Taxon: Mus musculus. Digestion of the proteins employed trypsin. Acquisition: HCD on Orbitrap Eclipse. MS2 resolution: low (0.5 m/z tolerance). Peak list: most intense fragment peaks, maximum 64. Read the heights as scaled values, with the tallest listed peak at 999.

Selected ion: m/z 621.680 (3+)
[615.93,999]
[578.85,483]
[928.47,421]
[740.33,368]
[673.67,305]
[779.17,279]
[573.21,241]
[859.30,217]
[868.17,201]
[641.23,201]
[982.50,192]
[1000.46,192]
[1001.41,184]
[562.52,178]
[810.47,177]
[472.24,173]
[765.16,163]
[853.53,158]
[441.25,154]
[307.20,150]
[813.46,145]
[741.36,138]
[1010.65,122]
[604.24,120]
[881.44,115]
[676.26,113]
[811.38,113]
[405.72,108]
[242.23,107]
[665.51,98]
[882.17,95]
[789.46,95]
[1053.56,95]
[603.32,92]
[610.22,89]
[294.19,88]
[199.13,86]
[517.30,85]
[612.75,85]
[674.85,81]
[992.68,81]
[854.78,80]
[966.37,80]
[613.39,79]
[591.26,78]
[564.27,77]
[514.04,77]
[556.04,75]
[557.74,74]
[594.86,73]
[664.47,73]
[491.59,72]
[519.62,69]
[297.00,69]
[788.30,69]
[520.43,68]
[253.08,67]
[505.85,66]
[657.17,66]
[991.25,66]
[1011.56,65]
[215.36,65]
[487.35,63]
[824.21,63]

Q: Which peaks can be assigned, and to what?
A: {"y2+": 307.20, "y6++": 405.72, "y7++": 441.25, "y8++": 505.85, "y4+": 517.30, "y9++": 562.52, "y14+++": 578.85, "a5+": 613.39, "precursor-H2O+++": 615.93, "b5+": 641.23, "y5+ or b11++": 673.67, "b6+": 740.33, "b6+ 13C": 741.36, "b13++": 779.17, "y13++": 789.46, "y6+": 810.47, "y6+ 13C": 811.38, "b7+": 853.53, "y7+": 881.44, "b8+": 982.50, "y8+": 1010.65, "y8+ 13C": 1011.56, "b9+": 1053.56}

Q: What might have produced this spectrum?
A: ERLELVLEAHRPIC[Carbamidomethyl]K - confident